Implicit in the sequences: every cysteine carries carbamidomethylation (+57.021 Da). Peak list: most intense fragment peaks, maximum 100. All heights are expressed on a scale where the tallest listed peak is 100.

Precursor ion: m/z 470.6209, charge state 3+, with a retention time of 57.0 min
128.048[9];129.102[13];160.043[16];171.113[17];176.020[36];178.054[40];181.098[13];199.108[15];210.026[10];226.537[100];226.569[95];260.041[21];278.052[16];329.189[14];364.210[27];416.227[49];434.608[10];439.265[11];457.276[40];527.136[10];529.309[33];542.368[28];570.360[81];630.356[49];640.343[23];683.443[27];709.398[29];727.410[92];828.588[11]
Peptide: KGGTLILPTLSGPR
Match confidence: about even, 50%
Other possibilities: KGGTLIIPTLSGPR (about even, 50%)
Peak assignments under the best match: internal-PT-CO = 171.113, internal-PT-H2O = 181.098, internal-PT = 199.108, y3 = 329.189, y7++ = 364.210, y4 = 416.227, b5-H2O = 439.265, b5 = 457.276, y5 = 529.309, a6 = 542.368, b6 = 570.360, y6 = 630.356, b7 = 683.443, y7-H2O = 709.398, y7 = 727.410

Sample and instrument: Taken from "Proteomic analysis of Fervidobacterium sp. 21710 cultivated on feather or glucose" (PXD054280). Sample conditions: organism: Fervidobacterium sp; strain: DSM 21710; genome: CP126500. Cleavage enzyme: trypsin. Measurements were performed with Orbitrap Exploris 480 as the instrument.